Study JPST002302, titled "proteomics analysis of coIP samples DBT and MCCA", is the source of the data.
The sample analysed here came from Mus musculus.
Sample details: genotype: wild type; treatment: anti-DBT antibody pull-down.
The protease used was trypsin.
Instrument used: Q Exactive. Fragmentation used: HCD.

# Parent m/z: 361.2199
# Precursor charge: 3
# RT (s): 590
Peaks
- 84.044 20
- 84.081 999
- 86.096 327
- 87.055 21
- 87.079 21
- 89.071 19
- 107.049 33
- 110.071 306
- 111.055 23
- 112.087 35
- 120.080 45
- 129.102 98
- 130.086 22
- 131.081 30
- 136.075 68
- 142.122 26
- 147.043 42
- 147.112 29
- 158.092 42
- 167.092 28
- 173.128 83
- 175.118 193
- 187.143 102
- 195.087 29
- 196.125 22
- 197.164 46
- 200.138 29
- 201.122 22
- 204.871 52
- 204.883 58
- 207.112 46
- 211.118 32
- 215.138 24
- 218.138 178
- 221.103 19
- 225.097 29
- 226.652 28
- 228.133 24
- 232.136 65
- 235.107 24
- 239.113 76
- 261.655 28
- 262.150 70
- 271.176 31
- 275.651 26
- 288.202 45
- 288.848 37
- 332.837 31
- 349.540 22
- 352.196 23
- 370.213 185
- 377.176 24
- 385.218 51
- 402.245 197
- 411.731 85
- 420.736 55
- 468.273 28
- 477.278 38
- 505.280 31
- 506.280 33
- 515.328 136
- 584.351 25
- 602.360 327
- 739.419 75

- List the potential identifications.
  KLTHSLNIR, high, 99%

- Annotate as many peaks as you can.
  175.118 y1 | 288.202 y2 | 402.245 y3 | 515.328 y4 | 602.360 y5 | 739.419 y6 | 370.213 y6++ | 420.736 y7++ | 477.278 y8++ | 158.092 y1-NH3 | 271.176 y2-NH3 | 385.218 y3-NH3 | 584.351 y5-H2O | 411.731 y7-H2O++ | 468.273 y8-H2O++ | 232.136 b4-NH3++ | 275.651 b5-NH3++ | 173.128 int(SL-CO) | 187.143 int(LT-CO) | 200.138 int(LN-CO) | 201.122 int(SL) | 211.118 int(TH-CO) | 215.138 int(LT) | 221.103 int(TH-H2O) | 225.097 int(HS) | 228.133 int(LN) | 239.113 int(TH) | 352.196 int(LTH) | 84.081 K-NH3 immonium | 86.096 L/I immonium | 87.055 N immonium | 110.071 H immonium | 112.087 R-NH3 immonium

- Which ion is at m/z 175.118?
  Ion y1 is the peak at m/z 175.118: the last residue (R), charge 1+.